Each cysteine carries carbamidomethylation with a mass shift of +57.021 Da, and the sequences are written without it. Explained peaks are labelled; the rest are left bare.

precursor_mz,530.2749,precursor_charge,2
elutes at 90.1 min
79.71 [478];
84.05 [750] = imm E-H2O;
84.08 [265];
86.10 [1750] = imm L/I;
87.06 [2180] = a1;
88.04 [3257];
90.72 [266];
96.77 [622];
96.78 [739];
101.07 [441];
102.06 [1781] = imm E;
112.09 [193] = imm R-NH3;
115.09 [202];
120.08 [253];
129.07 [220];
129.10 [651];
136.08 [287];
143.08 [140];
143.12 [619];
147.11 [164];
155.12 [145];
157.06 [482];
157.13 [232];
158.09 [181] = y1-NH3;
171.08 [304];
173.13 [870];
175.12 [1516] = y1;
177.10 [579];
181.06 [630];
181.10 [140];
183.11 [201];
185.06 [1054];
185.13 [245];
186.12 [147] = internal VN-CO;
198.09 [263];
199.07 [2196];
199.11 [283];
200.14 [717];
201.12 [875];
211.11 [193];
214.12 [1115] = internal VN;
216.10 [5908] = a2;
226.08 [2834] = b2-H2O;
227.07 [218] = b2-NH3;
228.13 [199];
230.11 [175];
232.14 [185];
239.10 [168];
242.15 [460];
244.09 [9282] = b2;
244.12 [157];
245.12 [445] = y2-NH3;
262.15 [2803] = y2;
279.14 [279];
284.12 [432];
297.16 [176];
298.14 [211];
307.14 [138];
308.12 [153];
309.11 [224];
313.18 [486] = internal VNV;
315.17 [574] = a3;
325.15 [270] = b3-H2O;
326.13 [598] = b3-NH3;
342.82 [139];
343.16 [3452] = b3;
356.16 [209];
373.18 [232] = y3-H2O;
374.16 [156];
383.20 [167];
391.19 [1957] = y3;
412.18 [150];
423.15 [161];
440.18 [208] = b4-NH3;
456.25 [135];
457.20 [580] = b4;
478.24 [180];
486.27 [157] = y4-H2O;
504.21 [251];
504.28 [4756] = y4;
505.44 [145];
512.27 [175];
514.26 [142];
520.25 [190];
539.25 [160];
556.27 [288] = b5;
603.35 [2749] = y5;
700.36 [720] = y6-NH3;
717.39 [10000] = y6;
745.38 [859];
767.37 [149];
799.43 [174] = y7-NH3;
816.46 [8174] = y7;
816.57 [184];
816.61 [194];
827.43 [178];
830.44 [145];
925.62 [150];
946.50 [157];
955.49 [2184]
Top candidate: NEVNVLESR
Match probability: 0.99
Modified residues: none
Chemical formula: C43H74N14O17
Theoretical neutral mass: 1058.5356 Da
Precursor error: -0.4 ppm
Backbone bonds with an ion: 7 of 8
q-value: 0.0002
Residues the ladder does not order: N1-E2

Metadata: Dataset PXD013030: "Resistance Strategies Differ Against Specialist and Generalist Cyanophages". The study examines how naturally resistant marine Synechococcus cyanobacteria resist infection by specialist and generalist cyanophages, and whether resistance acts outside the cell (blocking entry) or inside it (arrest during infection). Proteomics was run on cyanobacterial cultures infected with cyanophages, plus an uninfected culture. The sample: organism: Synechococcus; treatment: cyanophage infection. Proteins were proteolysed with trypsin. These are HCD spectra acquired on Q Exactive.